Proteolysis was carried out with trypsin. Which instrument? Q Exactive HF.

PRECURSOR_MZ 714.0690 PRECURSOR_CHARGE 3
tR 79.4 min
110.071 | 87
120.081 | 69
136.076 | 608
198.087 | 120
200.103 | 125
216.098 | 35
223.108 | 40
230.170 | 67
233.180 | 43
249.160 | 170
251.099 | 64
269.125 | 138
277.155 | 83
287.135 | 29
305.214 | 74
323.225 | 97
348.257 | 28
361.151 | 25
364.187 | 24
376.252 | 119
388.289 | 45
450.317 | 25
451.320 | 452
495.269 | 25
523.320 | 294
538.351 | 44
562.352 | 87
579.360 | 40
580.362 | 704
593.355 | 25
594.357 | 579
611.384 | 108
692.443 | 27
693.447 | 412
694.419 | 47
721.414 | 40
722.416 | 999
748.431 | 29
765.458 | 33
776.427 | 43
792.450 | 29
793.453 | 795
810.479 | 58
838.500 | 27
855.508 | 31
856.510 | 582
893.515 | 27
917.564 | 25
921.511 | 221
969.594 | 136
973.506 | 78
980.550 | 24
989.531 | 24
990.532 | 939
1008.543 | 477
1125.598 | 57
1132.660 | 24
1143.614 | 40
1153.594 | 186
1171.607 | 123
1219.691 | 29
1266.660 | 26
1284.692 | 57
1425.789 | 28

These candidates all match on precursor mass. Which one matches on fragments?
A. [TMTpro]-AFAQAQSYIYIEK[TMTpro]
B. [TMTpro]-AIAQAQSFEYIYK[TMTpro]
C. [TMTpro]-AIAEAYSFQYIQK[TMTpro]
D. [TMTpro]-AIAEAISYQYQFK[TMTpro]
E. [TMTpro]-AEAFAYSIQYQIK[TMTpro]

A, which is [TMTpro]-AFAQAQSYIYIEK[TMTpro]. How many b and y ions match? 16 for A, 2 for B, 2 for C, 2 for D and 2 for E.

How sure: 0.99
Explained peaks: 120.081 -> Imm-F, 136.076 -> Imm-Y, 198.087 -> internal QS-H2O, 200.103 -> internal AQ, 216.098 -> internal QS, 249.160 -> internal YI-CO, 269.125 -> internal AQS-H2O, 277.155 -> internal YI, 287.135 -> internal AQS, 305.214 -> whole tag, 348.257 -> a1, 364.187 -> internal SYI, 376.252 -> b1, 451.320 -> y1, 523.320 -> b2, 562.352 -> y2-H2O, 580.362 -> y2, 594.357 -> b3, 693.447 -> y3, 694.419 -> a4, 722.416 -> b4, 765.458 -> a5, 776.427 -> b5-NH3, 793.453 -> b5, 838.500 -> y4-H2O, 856.510 -> y4, 893.515 -> a6, 921.511 -> b6, 969.594 -> y5, 980.550 -> a7, 990.532 -> b7-H2O, 1008.543 -> b7, 1132.660 -> y6, 1143.614 -> a8, 1153.594 -> b8-H2O, 1171.607 -> b8, 1219.691 -> y7, 1284.692 -> b9